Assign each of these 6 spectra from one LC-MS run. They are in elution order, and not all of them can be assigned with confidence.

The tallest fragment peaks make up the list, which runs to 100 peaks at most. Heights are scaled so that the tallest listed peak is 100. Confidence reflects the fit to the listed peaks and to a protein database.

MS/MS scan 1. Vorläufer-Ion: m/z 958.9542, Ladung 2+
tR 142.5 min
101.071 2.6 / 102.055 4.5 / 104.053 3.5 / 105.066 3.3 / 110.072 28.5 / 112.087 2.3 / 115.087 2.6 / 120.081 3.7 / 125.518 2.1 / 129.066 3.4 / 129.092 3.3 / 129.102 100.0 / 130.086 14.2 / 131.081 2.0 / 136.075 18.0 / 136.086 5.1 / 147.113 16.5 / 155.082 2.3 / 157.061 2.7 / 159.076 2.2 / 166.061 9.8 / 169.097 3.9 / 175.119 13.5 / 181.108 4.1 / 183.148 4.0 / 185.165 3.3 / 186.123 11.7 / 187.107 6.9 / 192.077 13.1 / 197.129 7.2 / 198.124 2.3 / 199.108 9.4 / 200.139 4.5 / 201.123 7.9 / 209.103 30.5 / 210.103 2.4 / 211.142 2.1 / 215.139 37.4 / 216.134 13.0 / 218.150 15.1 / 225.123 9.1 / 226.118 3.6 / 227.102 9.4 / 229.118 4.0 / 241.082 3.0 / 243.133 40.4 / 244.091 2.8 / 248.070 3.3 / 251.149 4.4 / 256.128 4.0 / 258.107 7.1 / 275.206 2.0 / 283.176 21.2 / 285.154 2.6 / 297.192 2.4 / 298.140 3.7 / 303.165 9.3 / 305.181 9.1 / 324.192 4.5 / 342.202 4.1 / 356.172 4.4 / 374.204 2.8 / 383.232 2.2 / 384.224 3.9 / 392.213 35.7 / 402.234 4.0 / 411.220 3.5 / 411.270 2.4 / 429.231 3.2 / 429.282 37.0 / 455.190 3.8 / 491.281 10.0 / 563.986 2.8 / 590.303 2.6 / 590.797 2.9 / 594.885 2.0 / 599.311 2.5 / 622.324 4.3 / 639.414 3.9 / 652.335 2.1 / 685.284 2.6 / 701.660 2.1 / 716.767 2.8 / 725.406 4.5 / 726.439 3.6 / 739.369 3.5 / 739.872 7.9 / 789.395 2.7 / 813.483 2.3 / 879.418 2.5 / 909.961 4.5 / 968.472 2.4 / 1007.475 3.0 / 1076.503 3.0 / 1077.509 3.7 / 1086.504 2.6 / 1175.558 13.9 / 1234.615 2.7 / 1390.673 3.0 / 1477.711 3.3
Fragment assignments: 147.113 (y(1)), 218.150 (y(2)), 305.181 (y(3)), 392.213 (y(4)), 491.281 (y(5)), 622.324 (y(6)), 879.418 (y(8)), 1007.475 (y(10)), 243.133 (b(2)), 342.202 (b(3)), 429.231 (b(4)), 129.102 (y(1)-H2O), 130.086 (y(1)-NH3), 200.139 (y(2)-H2O), 201.123 (y(2)-NH3), 374.204 (y(4)-H2O), 1076.503 (y(11)-H3PO4), 1175.558 (y(12)-H3PO4), 652.335 (y(13)-H3PO4++), 1477.711 (y(15)-H3PO4), 739.369 (y(15)-H3PO4++), 225.123 (b(2)-H2O), 324.192 (b(3)-H2O), 411.220 (b(4)-H2O), 599.311 (b(12)-H3PO4++), 102.055 (a(1)), 215.139 (a(2)), 909.961 (precursor-H3PO4++), 285.154 (internal SSK-H2O), 303.165 (internal SSK), 402.234 (internal VSSK), 101.071 (Q immonium), 104.053 (M immonium), 1077.509 (y(11)-H3PO4 isotope)
Best candidate: ELVSSKVS[Phospho]GAQEMVSSAK (confidence 99%)

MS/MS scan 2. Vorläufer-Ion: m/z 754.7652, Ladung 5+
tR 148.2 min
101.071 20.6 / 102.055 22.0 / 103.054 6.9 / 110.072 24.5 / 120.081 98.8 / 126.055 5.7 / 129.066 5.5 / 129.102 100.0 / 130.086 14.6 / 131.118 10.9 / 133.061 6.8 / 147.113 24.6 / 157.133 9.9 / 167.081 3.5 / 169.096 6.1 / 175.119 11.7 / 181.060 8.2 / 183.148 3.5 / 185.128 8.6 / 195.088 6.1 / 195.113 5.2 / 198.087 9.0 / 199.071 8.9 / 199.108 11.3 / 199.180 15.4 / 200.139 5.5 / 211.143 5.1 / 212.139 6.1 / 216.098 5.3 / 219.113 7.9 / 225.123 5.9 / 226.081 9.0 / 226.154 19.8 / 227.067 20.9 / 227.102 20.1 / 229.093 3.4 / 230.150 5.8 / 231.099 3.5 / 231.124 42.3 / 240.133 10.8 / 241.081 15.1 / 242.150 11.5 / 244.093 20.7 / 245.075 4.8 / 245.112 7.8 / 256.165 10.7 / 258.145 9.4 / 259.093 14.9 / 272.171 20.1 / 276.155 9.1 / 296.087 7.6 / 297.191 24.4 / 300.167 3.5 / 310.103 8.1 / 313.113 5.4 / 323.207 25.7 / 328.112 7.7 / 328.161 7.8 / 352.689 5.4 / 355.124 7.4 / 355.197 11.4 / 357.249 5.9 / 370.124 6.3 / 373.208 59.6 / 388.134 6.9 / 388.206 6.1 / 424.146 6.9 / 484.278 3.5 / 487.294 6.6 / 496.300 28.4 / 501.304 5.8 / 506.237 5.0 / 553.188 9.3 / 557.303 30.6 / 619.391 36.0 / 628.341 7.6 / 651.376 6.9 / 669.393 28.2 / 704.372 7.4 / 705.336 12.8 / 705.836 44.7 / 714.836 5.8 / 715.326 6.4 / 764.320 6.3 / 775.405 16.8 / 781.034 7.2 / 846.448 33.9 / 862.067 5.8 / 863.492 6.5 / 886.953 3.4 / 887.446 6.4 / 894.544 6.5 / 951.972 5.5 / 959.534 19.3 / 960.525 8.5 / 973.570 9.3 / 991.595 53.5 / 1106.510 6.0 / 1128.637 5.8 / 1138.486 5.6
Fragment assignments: 147.113 (y(1)), 276.155 (y(2)), 373.208 (y(3)), 501.304 (y(4)), 669.393 (y(6)), 894.544 (y(8)), 991.595 (y(9)), 496.300 (y(9)++), 1128.637 (y(10)), 886.953 (y(15)++), 230.150 (b(2)), 557.303 (b(6)), 704.372 (b(7)), 352.689 (b(7)++), 775.405 (b(8)), 388.206 (b(8)++), 846.448 (b(9)), 959.534 (b(10)), 129.102 (y(1)-H2O), 130.086 (y(1)-NH3), 258.145 (y(2)-H2O), 355.197 (y(3)-H2O), 484.278 (y(4)-NH3), 242.150 (y(4)-H2O++), 651.376 (y(6)-H2O), 973.570 (y(9)-H2O), 487.294 (y(9)-H2O++), 212.139 (b(2)-H2O), 229.093 (internal GGN), 256.165 (internal AAL), 297.191 (internal KPA), 323.207 (internal PPK), 328.161 (internal GGNV), 370.124 (internal EEE-H2O), 388.134 (internal EEE), 619.391 (internal PPKPAK), 101.071 (Q immonium), 102.055 (E immonium), 110.072 (H immonium), 120.081 (F immonium)
Best candidate: TKGGNVFAALIQDQS[Phospho]EEEEEEEKHPPKPAKPEK (confidence 90%)

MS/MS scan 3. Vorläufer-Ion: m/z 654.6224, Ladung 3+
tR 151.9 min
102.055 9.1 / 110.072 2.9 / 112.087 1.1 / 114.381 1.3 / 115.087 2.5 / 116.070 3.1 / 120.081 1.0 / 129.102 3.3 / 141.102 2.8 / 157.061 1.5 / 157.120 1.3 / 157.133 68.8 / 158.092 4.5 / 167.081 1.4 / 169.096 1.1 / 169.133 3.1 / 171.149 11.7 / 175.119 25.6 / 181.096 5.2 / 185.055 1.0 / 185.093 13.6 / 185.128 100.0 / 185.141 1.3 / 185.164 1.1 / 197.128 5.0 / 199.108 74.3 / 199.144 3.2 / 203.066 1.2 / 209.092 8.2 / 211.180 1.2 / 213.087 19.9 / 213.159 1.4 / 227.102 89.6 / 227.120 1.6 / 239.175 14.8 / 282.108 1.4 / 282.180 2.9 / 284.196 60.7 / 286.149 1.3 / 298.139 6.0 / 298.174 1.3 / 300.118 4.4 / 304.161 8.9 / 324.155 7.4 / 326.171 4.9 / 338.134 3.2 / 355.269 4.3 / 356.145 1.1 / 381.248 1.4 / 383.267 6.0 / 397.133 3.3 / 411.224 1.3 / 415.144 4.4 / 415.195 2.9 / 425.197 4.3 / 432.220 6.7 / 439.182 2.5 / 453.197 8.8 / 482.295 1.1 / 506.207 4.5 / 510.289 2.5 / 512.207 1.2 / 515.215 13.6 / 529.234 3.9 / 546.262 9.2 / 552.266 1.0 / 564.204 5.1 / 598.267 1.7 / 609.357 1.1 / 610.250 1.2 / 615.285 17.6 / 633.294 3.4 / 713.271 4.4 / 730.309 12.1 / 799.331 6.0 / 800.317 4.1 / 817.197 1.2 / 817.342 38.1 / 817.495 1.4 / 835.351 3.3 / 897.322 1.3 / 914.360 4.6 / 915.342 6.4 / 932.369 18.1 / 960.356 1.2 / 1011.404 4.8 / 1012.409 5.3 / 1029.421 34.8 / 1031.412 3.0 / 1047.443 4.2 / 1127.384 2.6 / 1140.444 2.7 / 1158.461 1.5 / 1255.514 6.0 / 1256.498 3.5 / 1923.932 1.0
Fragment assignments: 175.119 (y(1)), 304.161 (y(2)), 432.220 (y(3)), 546.262 (y(4)), 564.204 (y(9)++), 185.128 (b(2)), 284.196 (b(3)), 383.267 (b(4)), 609.357 (b(6)), 158.092 (y(1)-NH3), 286.149 (y(2)-H2O), 415.195 (y(3)-NH3), 529.234 (y(4)-NH3), 615.285 (y(5)-H3PO4), 730.309 (y(6)-H3PO4), 817.342 (y(7)-H3PO4), 932.369 (y(8)-H3PO4), 1029.421 (y(9)-H3PO4), 515.215 (y(9)-H3PO4++), 1158.461 (y(10)-H3PO4), 1255.514 (y(11)-H3PO4), 157.133 (a(2)), 355.269 (a(4)), 169.133 (internal VP-CO), 171.149 (internal VV-CO), 185.055 (internal DS-H2O), 185.093 (internal PD-CO), 185.164 (internal LV-CO), 197.128 (internal VP), 199.108 (internal PE-CO), 199.144 (internal VV), 203.066 (internal DS), 209.092 (internal PE-H2O), 213.087 (internal PD), 213.159 (internal LV), 227.102 (internal PE), 282.108 (internal PDS-H2O), 300.118 (internal PDS), 324.155 (internal PEP), 326.171 (internal VPE), 338.134 (internal EPE-H2O), 356.145 (internal EPE), 415.144 (internal PDSD), 439.182 (internal PEPD), 453.197 (internal PEPE), 102.055 (E immonium), 112.087 (R-NH3 immonium)
Best candidate: ALVVPEPEPDSDS[Phospho]NQER (confidence 98%)

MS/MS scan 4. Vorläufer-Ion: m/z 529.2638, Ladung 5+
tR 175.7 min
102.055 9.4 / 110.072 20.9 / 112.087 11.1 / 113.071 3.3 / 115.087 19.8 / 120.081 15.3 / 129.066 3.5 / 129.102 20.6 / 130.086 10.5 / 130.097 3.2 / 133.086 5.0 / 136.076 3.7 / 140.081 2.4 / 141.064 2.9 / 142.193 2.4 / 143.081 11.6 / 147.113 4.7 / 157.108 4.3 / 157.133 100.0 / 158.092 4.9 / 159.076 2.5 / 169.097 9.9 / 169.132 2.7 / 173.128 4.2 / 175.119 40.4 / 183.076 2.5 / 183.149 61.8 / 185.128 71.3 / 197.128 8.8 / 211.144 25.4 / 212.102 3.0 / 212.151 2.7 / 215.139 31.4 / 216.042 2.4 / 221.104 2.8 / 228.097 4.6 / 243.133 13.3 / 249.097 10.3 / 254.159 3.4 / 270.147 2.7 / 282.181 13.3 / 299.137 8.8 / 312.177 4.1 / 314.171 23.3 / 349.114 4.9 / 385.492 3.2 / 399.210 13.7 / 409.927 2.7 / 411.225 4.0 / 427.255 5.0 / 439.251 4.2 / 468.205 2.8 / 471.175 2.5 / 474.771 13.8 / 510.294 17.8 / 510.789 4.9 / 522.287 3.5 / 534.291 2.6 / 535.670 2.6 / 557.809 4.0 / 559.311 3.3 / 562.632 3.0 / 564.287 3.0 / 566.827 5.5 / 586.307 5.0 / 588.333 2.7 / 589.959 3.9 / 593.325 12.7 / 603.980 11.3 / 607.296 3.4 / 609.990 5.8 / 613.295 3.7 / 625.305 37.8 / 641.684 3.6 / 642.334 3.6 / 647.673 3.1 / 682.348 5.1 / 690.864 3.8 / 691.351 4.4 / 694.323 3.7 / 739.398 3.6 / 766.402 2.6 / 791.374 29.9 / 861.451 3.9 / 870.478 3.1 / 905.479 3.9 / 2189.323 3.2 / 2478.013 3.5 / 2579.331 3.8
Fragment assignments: 175.119 (y(1)), 312.177 (y(2)), 399.210 (y(3)), 625.305 (y(5)), 185.128 (b(2)), 314.171 (b(3)), 427.255 (b(4)), 157.108 (y(1)-H2O), 158.092 (y(1)-NH3), 607.296 (y(5)-H2O), 694.323 (y(6)-H3PO4), 791.374 (y(7)-H3PO4), 157.133 (a(2)), 115.087 (internal AA-CO), 143.081 (internal AA), 183.149 (internal LP-CO), 211.144 (internal LP), 215.139 (internal LE-CO), 243.133 (internal LE), 254.159 (internal PR), 282.181 (internal PLA), 102.055 (E immonium), 110.072 (H immonium), 112.087 (R-NH3 immonium)
Best candidate: ALELPLAAS[Phospho]SIPRPRTPS[Phospho]PESHR (confidence 35%); ALELPLAASS[Phospho]IPRPRTPS[Phospho]PESHR (confidence 30%); ALELPLAASSIPRPRT[Phospho]PS[Phospho]PESHR (confidence 25%)
Positional isomers that this scan does not fully resolve.

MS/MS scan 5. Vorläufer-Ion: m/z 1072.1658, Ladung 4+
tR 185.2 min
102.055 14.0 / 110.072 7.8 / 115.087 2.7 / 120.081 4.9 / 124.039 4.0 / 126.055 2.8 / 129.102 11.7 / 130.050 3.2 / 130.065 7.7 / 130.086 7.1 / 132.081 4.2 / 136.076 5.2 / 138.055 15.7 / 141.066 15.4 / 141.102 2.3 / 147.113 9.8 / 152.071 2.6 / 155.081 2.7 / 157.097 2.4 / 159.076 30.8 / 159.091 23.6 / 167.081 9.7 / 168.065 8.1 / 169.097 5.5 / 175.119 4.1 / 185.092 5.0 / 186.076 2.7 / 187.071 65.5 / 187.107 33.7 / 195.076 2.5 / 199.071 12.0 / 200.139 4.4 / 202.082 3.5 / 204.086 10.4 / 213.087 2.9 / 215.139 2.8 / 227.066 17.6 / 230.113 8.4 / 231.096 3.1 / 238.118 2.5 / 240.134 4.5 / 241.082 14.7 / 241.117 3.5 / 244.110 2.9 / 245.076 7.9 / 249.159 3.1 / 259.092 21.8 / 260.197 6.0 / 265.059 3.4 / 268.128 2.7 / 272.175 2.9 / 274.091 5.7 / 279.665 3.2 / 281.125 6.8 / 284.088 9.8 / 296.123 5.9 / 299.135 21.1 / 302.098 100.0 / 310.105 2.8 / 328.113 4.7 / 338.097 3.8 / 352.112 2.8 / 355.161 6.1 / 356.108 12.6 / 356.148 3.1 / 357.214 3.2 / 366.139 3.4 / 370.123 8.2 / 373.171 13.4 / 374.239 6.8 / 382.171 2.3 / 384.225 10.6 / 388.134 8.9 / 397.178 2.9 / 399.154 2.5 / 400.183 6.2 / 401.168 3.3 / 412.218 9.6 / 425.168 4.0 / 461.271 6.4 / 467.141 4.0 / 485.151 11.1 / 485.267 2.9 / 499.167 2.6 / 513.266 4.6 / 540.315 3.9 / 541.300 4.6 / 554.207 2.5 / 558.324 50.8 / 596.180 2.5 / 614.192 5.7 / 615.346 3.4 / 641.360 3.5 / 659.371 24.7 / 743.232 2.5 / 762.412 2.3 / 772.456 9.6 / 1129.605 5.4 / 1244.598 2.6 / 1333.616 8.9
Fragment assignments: 147.113 (y(1)), 260.197 (y(2)), 374.239 (y(3)), 461.271 (y(4)), 558.324 (y(5)), 279.665 (y(5)++), 659.371 (y(6)), 772.456 (y(7)), 1129.605 (y(11)), 187.071 (b(2)), 302.098 (b(3)), 401.168 (b(4)), 129.102 (y(1)-H2O), 130.086 (y(1)-NH3), 357.214 (y(3)-NH3), 540.315 (y(5)-H2O), 541.300 (y(5)-NH3), 641.360 (y(6)-H2O), 284.088 (b(3)-H2O), 159.076 (a(2)), 373.171 (a(4)), 157.097 (internal PS-CO), 167.081 (internal PS-H2O), 185.092 (internal PS), 202.082 (internal SN), 215.139 (internal IT), 227.066 (internal ED-H2O), 231.096 (internal EE-CO), 241.082 (internal EE-H2O), 244.110 (internal GW), 245.076 (internal ED), 259.092 (internal EE), 265.059 (internal PS[Phospho]), 281.125 (internal PSN-H2O), 299.135 (internal PSN), 370.123 (internal EEE-H2O), 388.134 (internal EEE), 400.183 (internal TPSN), 412.218 (internal PSNI), 102.055 (E immonium), 120.081 (F immonium), 159.091 (W immonium)
Best candidate: GEDVPS[Phospho]EEEEEEENGFEDRKDDS[Phospho]DDDGGGWITPSNIK (confidence 90%)

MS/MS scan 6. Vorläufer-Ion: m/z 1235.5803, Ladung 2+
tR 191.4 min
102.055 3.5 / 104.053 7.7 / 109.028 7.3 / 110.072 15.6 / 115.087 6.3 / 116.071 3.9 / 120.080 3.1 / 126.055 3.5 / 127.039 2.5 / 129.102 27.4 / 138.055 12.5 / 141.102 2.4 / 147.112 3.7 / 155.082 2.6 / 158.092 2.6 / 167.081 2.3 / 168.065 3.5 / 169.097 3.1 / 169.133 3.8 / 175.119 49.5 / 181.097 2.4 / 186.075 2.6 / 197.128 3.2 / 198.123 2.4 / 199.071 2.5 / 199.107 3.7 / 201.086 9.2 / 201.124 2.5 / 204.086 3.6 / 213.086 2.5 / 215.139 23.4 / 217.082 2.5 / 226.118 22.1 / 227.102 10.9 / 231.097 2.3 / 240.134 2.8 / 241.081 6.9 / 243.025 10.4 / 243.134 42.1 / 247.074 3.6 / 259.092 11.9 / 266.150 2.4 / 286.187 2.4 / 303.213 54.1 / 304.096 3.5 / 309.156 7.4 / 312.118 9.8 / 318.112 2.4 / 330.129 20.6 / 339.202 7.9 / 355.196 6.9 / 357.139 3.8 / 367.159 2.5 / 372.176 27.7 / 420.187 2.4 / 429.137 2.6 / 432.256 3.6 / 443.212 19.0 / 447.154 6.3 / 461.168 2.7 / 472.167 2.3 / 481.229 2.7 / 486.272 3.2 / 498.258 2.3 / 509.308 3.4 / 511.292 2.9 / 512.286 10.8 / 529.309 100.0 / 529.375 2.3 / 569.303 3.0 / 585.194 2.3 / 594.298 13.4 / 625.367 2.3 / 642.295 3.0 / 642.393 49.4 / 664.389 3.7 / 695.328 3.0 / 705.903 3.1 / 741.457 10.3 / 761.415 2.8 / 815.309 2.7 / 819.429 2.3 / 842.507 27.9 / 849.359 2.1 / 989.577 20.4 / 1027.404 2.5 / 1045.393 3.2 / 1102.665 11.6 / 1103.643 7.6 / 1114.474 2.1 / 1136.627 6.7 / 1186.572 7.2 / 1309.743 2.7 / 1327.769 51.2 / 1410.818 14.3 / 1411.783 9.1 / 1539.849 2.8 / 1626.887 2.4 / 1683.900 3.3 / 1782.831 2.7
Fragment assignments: 175.119 (y(1)), 303.213 (y(2)), 432.256 (y(3)), 529.309 (y(4)), 642.393 (y(5)), 741.457 (y(6)), 842.507 (y(7)), 989.577 (y(8)), 1102.665 (y(9)), 1327.769 (y(11)), 664.389 (y(11)++), 243.134 (b(2)), 372.176 (b(3)), 443.212 (b(4)), 158.092 (y(1)-NH3), 286.187 (y(2)-NH3), 512.286 (y(4)-NH3), 625.367 (y(5)-NH3), 1410.818 (y(12)-H3PO4), 705.903 (y(12)-H3PO4++), 1539.849 (y(13)-H3PO4), 1626.887 (y(14)-H3PO4), 1683.900 (y(15)-H3PO4), 215.139 (a(2)), 198.123 (internal PQ-CO), 199.071 (internal SE-H2O), 199.107 (internal PE-CO), 201.086 (internal EA), 201.124 (internal TV), 217.082 (internal SE), 226.118 (internal PQ), 227.102 (internal PE), 231.097 (internal EE-CO), 241.081 (internal EE-H2O), 247.074 (internal MD), 259.092 (internal EE), 304.096 (internal MDG), 312.118 (internal EEA-H2O), 318.112 (internal AMD), 330.129 (internal EEA), 339.202 (internal PQL), 355.196 (internal PEK), 447.154 (internal EAMD), 461.168 (internal EEAM), 486.272 (internal PQLF), 102.055 (E immonium), 104.053 (M immonium), 120.080 (F immonium)
Best candidate: IEEAMDGSET[Phospho]PQLFTVLPEKR (confidence 99%)

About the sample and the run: The sample derives from Homo sapiens. Proteins were cut into peptides with trypsin. Instrument used: Q Exactive Plus. Fragmentation used: HCD.